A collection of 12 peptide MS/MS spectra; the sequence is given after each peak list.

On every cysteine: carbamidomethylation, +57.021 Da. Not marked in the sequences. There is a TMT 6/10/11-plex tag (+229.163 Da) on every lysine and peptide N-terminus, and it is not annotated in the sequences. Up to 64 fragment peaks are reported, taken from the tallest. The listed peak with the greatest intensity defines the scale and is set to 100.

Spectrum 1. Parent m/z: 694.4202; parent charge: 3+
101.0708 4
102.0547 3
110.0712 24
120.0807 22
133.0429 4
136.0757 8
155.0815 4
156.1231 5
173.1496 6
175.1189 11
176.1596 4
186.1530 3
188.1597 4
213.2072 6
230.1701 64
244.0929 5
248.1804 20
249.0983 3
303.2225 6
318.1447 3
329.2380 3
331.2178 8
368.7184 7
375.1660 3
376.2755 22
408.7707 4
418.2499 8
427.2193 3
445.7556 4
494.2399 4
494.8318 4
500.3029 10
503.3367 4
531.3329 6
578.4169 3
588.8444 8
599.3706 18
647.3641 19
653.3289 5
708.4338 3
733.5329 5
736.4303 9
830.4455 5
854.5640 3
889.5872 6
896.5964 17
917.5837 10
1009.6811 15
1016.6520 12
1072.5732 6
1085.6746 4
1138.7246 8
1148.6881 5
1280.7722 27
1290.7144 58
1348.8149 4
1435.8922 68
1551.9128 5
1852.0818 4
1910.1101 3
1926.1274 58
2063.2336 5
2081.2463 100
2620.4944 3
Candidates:
1) TSLDPSLEIYKK | 99%
Explained intensity: 45%; Bonds covered: 10 of 11; Protein: Coiled-coil domain-containing protein 134 (CCDC134, Q9H6E4); Position in protein: 26-37; Organism: Homo sapiens
Peak identities: Imm-E (102.0547) | Imm-Y (136.0757) | intact tag (230.1701) | a1 (303.2225) | b1 (331.2178) | y1 (376.2755) | b2 (418.2499) | internal PSLE (427.2193) | a3 (503.3367) | b3 (531.3329) | y2 (733.5329) | b6 (830.4455) | y3 (896.5964) | y4 (1009.6811) | b8 (1072.5732) | y5 (1138.7246) | y8 (1435.8922) | precursor (2081.2463)

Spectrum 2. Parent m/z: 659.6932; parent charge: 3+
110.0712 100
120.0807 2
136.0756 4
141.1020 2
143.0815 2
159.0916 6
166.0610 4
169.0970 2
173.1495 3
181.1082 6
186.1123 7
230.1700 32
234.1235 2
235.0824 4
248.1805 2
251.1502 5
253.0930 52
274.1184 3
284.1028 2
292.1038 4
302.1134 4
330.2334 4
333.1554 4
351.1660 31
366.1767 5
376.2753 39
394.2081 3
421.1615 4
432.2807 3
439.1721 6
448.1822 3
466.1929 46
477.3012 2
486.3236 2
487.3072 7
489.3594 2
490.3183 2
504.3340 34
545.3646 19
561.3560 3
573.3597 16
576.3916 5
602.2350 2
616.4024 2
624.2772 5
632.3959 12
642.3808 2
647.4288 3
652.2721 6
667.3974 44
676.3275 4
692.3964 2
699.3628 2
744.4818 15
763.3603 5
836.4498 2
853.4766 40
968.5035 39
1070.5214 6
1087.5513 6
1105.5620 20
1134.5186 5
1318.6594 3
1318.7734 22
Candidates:
1) NNM[+15.9949]ASWNAVPASIK | 90%
Explained intensity: 17%; Bonds covered: 8 of 13; Protein: Transmembrane protease serine 11B (TMPRSS11B, Q86T26); Position in protein: 141-154; Organism: Homo sapiens
Peak identities: Imm-W (159.0916) | intact tag (230.1700) | y1 (376.2753) | y2 (489.3594) | y3 (576.3916) | y4 (647.4288) | b4 (676.3275) | b5-CH4SO (699.3628) | y5 (744.4818) | b5 (763.3603) | b8-CH4SO (1070.5214) | b8 (1134.5186)

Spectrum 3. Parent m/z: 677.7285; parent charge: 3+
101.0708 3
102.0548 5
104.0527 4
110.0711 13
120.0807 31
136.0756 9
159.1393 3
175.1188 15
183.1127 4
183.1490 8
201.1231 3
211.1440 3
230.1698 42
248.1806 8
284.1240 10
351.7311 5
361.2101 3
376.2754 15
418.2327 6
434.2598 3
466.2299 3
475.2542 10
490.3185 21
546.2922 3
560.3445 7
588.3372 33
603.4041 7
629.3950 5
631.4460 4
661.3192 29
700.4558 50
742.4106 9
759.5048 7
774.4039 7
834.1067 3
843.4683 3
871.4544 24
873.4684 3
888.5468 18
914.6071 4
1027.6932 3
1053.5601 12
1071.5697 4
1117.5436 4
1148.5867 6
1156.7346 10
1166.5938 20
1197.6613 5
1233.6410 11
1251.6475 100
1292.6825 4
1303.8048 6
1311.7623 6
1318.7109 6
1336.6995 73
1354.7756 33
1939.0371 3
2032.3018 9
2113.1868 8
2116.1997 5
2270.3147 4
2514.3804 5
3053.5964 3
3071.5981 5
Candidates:
1) MNLPGEVTFLPLNK | 99%
Explained intensity: 37%; Bonds covered: 10 of 13; Protein: Structural maintenance of chromosomes protein 3 (SMC3, Q9UQE7); Position in protein: 579-592; Organism: Homo sapiens
Peak identities: Imm-E (102.0548) | Imm-M (104.0527) | Imm-F (120.0807) | intact tag (230.1698) | internal PGE (284.1240) | b1 (361.2101) | y1 (376.2754) | b2 (475.2542) | y2 (490.3185) | a3 (560.3445) | b3 (588.3372) | y3 (603.4041) | y4 (700.4558) | b5 (742.4106) | b6 (871.4544) | b8-H2O (1053.5601) | b8 (1071.5697)

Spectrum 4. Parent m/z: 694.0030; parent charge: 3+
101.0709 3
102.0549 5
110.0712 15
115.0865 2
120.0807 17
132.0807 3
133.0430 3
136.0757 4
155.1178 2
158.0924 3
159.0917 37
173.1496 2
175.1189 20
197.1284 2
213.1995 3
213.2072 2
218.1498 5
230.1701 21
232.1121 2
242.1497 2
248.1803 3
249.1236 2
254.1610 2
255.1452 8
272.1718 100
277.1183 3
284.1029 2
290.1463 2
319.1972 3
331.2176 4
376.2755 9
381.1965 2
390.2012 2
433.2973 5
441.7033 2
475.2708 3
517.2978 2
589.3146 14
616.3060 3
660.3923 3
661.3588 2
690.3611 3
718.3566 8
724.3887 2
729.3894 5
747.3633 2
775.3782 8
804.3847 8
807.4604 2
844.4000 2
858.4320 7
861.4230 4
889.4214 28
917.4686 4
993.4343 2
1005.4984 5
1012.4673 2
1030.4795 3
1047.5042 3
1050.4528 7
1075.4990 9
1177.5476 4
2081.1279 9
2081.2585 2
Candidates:
1) CLSAGCDGLLGSGALEDR | 90%
Explained intensity: 18%; Bonds covered: 9 of 17; Protein: ADAMTS-like protein 5 (ADAMTSL5, Q6ZMM2); Position in protein: 172-189; Organism: Homo sapiens
Peak identities: Imm-E (102.0549) | Imm-C(cam) (133.0430) | y1-NH3 (158.0924) | y1 (175.1189) | intact tag (230.1701) | y2 (290.1463) | b1 (390.2012) | b4 (661.3588) | y7 (747.3633) | y8 (804.3847) | y9 (917.4686) | b7 (993.4343) | b8 (1050.4528)

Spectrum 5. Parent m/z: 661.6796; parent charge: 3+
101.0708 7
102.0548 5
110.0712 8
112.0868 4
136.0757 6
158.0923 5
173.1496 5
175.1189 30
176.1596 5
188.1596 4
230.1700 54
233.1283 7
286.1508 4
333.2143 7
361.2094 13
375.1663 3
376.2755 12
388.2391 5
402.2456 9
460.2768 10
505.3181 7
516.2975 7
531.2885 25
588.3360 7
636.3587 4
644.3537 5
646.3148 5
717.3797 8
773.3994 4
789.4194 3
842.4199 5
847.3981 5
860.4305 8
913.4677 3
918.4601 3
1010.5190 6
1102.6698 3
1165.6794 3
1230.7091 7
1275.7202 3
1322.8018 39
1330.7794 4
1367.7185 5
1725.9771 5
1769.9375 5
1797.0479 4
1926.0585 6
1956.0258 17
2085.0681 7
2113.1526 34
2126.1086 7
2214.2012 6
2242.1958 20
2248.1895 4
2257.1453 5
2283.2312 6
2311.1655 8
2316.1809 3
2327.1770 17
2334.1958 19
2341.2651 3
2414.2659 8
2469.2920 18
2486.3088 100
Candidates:
1) SAQQESLPYNMEK | 90%
Explained intensity: 20%; Bonds covered: 10 of 12; Protein: Transport and Golgi organization protein 1 homolog (MIA3, Q5JRA6); Position in protein: 961-973; Organism: Homo sapiens
Peak identities: Imm-Q (101.0708) | Imm-E (102.0548) | Imm-Y (136.0757) | intact tag (230.1700) | y1 (376.2755) | b2 (388.2391) | y2 (505.3181) | b3 (516.2975) | y3 (636.3587) | b4 (644.3537) | b5 (773.3994) | b6-H2O (842.4199) | b6 (860.4305) | y5 (913.4677) | y6 (1010.5190)

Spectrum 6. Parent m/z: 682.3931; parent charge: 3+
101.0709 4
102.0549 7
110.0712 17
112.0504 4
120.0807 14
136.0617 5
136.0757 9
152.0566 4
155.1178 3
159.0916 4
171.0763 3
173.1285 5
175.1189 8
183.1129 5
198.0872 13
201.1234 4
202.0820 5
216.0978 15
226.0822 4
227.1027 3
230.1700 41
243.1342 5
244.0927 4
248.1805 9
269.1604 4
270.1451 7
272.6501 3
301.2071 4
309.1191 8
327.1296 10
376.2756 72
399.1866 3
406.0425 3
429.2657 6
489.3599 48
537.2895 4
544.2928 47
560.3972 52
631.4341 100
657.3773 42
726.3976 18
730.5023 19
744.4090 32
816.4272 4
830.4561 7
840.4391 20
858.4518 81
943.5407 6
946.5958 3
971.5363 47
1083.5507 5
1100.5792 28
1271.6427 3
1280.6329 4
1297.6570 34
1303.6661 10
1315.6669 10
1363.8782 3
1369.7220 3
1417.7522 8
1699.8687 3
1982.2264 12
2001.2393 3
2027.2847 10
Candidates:
1) AQDLSNLENTVAALK | 99%
Explained intensity: 80%; Bonds covered: 13 of 14; Protein: Leucine zipper transcription factor-like protein 1 (LZTFL1, Q9NQ48); Position in protein: 205-219; Organism: Homo sapiens
Peak identities: Imm-Q (101.0709) | Imm-E (102.0549) | internal LS-CO (173.1285) | internal LS-H2O (183.1129) | internal NT-H2O (198.0872) | internal LS (201.1234) | internal SN (202.0820) | internal NT (216.0978) | intact tag (230.1700) | internal LE (243.1342) | internal QD (244.0927) | b1 (301.2071) | y1 (376.2756) | b2 (429.2657) | y2 (489.3599) | b3 (544.2928) | y3 (560.3972) | y4 (631.4341) | b4 (657.3773) | b5-H2O (726.3976) | y5 (730.5023) | b5 (744.4090) | a6 (830.4561) | b6-H2O (840.4391) | b6 (858.4518) | a7 (943.5407) | b7 (971.5363) | b8-NH3 (1083.5507) | b8 (1100.5792) | b10-H2O (1297.6570) | b10 (1315.6669)

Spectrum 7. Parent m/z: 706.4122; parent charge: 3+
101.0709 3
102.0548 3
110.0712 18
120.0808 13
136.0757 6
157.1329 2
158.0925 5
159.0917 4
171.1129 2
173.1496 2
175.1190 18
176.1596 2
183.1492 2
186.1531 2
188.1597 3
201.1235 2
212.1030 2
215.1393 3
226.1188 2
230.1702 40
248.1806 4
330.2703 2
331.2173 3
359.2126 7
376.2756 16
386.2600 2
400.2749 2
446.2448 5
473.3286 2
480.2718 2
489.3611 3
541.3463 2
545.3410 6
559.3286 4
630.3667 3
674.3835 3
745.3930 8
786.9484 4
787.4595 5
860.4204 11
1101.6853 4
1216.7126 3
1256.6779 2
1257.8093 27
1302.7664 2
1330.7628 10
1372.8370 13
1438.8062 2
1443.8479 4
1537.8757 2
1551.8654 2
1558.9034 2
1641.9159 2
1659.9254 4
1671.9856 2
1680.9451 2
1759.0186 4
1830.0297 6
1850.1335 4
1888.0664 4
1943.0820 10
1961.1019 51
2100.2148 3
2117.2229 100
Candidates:
1) ESLADDLKIESLGLR | 99%
Explained intensity: 60%; Bonds covered: 12 of 14; Protein: WD repeat, SAM and U-box domain-containing protein 1 (WDSUB1, Q8N9V3); Position in protein: 369-383; Organism: Homo sapiens
Peak identities: Imm-E (102.0548) | y1-NH3 (158.0925) | y1 (175.1190) | intact tag (230.1702) | a1 (331.2173) | b1 (359.2126) | b2 (446.2448) | y5 (545.3410) | b3 (559.3286) | b4 (630.3667) | y6 (674.3835) | b5 (745.3930) | b10²⁺ (786.9484) | b6 (860.4204) | y9 (1257.8093) | a8 (1302.7664) | b8 (1330.7628) | y10 (1372.8370) | b9 (1443.8479) | y12 (1558.9034) | b11-H2O (1641.9159) | b11 (1659.9254) | y13 (1671.9856) | y14 (1759.0186) | b13 (1830.0297) | precursor (2117.2229)

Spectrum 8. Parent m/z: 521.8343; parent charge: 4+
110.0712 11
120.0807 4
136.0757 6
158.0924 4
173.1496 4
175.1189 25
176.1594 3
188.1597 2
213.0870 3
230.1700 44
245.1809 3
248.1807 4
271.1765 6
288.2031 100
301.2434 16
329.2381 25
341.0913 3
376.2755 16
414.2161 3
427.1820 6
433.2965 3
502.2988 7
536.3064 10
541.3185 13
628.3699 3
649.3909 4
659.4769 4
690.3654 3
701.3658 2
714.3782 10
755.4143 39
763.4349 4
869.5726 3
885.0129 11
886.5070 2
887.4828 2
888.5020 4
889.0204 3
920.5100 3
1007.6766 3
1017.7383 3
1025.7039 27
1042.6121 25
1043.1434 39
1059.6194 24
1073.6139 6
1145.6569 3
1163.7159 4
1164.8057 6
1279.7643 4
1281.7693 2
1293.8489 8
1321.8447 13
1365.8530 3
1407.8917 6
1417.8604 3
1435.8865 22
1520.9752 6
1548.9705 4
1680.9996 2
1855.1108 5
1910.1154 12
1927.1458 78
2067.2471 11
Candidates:
1) ATQKGDPVAILKR | 90%
Explained intensity: 21%; Bonds covered: 3 of 12; Protein: Ribosome-binding protein 1 (RRBP1, Q9P2E9); Position in protein: 688-700; Organism: Homo sapiens
Peak identities: y1-NH3 (158.0924) | y1 (175.1189) | intact tag (230.1700) | b8²⁺ (628.3699) | b4-H2O (869.5726) | y7 (1025.7039) | b6-NH3 (1042.6121) | b6 (1059.6194)

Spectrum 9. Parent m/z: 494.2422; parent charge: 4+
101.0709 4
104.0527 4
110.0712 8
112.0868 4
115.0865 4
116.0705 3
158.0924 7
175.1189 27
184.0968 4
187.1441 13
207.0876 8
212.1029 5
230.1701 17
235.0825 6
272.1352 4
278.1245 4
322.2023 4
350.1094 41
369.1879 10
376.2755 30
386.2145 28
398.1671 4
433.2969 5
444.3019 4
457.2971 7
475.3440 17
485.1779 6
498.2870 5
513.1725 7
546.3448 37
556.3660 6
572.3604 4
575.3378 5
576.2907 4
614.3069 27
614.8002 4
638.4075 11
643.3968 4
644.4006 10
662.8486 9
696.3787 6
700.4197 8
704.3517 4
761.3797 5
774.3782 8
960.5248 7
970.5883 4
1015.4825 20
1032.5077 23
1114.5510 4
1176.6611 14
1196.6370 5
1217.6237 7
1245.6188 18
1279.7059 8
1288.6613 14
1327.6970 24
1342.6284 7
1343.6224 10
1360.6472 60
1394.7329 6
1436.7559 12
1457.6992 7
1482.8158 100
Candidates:
1) MREDRDVNDPMPNR | 99%
Explained intensity: 37%; Bonds covered: 7 of 13; Protein: N-acetylgalactosaminyltransferase 7 (GALNT7, Q86SF2); Position in protein: 41-54; Organism: Homo sapiens
Peak identities: Imm-M (104.0527) | Imm-R-NH3 (112.0868) | y1-NH3 (158.0924) | y1 (175.1189) | intact tag (230.1701) | y2-NH3 (272.1352) | y3-NH3 (369.1879) | y3 (386.2145) | y5 (614.3069) | b8-NH3²⁺ (614.8002) | b4 (761.3797) | b6-NH3 (1015.4825) | b6 (1032.5077) | b7-NH3 (1114.5510) | a8 (1217.6237) | b8 (1245.6188) | b9-H2O (1342.6284) | b9-NH3 (1343.6224) | b9 (1360.6472) | b10 (1457.6992)

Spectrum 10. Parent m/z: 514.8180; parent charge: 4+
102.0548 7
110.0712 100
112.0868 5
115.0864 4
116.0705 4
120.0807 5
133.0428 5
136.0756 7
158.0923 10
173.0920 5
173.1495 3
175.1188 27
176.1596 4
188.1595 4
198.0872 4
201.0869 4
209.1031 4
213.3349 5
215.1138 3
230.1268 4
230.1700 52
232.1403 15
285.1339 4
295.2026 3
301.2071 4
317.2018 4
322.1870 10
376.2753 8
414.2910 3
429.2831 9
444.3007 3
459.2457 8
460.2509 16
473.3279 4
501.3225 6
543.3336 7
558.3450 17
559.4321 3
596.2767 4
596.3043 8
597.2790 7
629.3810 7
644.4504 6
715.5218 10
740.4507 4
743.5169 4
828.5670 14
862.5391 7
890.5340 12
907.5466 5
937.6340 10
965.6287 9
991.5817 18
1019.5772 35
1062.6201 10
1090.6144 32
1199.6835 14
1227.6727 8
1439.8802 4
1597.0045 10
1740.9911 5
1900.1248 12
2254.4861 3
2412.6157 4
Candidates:
1) KGVNPGKLDVEGR | 99%
Explained intensity: 29%; Bonds covered: 6 of 12; Protein: Uveal autoantigen with coiled-coil domains and ankyrin repeats (UACA, Q9BZF9); Position in protein: 57-69; Organism: Homo sapiens
Peak identities: Imm-E (102.0548) | Imm-R-NH3 (112.0868) | y1-NH3 (158.0923) | y1 (175.1188) | y2-NH3 (215.1138) | intact tag (230.1700) | y2 (232.1403) | b4²⁺ (429.2831) | y4 (460.2509) | a1 (559.4321) | b2 (644.4504) | a3 (715.5218) | b3 (743.5169) | y9 (1199.6835) | b9 (1597.0045)

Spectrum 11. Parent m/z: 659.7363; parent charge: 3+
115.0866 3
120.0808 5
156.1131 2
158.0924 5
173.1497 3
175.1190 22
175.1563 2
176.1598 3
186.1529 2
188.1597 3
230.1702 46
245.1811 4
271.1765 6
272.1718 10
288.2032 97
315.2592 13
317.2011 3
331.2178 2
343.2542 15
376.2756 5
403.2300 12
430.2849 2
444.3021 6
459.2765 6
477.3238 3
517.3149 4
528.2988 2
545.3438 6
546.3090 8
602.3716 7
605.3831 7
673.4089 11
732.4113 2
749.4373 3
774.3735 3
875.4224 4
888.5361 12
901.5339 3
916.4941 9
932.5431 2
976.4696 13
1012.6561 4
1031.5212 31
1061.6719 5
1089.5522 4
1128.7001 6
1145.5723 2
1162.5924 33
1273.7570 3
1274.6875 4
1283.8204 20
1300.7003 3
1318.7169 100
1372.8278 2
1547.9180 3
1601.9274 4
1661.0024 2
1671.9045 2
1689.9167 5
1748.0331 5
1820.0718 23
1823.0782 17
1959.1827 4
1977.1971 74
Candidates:
1) SLSSQKPSVGATK | 90%
Explained intensity: 24%; Bonds covered: 9 of 12; Protein: Microtubule-associated serine/threonine-protein kinase 4 (MAST4, O15021); Position in protein: 2211-2223; Organism: Homo sapiens
Peak identities: intact tag (230.1702) | b1 (317.2011) | y1 (376.2756) | b2 (430.2849) | y2 (477.3238) | b3 (517.3149) | b6²⁺ (545.3438) | y4 (605.3831) | b5 (732.4113) | y7 (888.5361) | b8 (1273.7570) | b9 (1372.8278) | y11 (1547.9180) | b12 (1601.9274) | y12 (1661.0024) | precursor (1977.1971)

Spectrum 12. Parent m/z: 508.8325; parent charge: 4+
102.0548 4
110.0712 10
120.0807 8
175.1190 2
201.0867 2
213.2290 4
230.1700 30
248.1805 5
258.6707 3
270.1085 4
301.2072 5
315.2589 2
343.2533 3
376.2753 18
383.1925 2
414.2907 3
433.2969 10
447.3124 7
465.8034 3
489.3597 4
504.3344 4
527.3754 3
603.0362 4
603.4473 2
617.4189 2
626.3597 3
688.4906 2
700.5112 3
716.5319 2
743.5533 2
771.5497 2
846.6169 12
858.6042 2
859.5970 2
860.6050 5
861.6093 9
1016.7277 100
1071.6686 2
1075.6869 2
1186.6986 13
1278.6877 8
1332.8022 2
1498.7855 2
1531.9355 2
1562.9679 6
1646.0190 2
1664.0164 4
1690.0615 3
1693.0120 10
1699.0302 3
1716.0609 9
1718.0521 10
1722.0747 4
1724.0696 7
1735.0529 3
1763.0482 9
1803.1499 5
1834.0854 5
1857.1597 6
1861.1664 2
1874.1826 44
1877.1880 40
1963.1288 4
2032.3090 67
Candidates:
1) LKAWNDIKK | 90%
Explained intensity: 29%; Bonds covered: 7 of 8; Protein: Large ribosomal subunit protein uL4 (RPL4, P36578); Position in protein: 174-182; Organism: Homo sapiens
Peak identities: intact tag (230.1700) | a1 (315.2589) | b1 (343.2533) | y1 (376.2753) | precursor-H2O⁴⁺ (504.3344) | b2 (700.5112) | a3 (743.5533) | b3 (771.5497) | y3 (846.6169) | b5 (1071.6686) | y5 (1075.6869) | b6 (1186.6986) | y7 (1332.8022) | y8 (1690.0615) | precursor (2032.3090)

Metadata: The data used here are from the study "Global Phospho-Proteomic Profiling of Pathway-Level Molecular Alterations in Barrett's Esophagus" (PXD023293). The sample originates from Homo sapiens. Cleavage enzyme: trypsin. Measurements were performed with Q Exactive HF-X as the instrument. These are deconvoluted peaks, so an ion of higher charge, the precursor included, can appear at its 1+ m/z.